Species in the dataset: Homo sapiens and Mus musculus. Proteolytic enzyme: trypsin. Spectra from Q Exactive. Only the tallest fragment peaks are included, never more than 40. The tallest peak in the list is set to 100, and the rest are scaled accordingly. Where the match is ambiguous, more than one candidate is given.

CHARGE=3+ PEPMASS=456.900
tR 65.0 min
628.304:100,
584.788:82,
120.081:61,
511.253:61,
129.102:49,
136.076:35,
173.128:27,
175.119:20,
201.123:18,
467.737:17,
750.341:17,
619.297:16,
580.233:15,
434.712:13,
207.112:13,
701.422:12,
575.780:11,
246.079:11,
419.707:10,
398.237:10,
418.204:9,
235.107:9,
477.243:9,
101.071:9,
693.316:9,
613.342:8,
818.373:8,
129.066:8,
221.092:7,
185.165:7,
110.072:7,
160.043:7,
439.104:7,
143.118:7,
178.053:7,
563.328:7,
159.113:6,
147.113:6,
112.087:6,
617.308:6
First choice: LSFSVSRDGASSR (confidence 0.99)
Formula: C56H93N19O21
Calculated mass: 1367.6793 Da
Intensity explained: 65%
Cleavages seen: 7 of 12
Source protein: Large ribosomal subunit protein mL43 (MRPL43, Q8N983)
Location: 29-41
Organism: Homo sapiens
Residues the ladder does not order: S6-D8, G9-S12
What each peak is: 175.119 = y1, 477.243 = y5, 418.204 = y8^2+, 467.737 = y9^2+, 511.253 = y10^2+, 584.788 = y11^2+, 628.304 = y12^2+, 201.123 = b2, 818.373 = y8-NH3, 575.780 = y11-H2O^2+, 619.297 = y12-H2O^2+, 173.128 = a2, 101.071 = GA-CO internal, 129.066 = GA internal, 207.112 = SF-CO internal, 235.107 = SF internal, 112.087 = imm R-NH3, 120.081 = imm F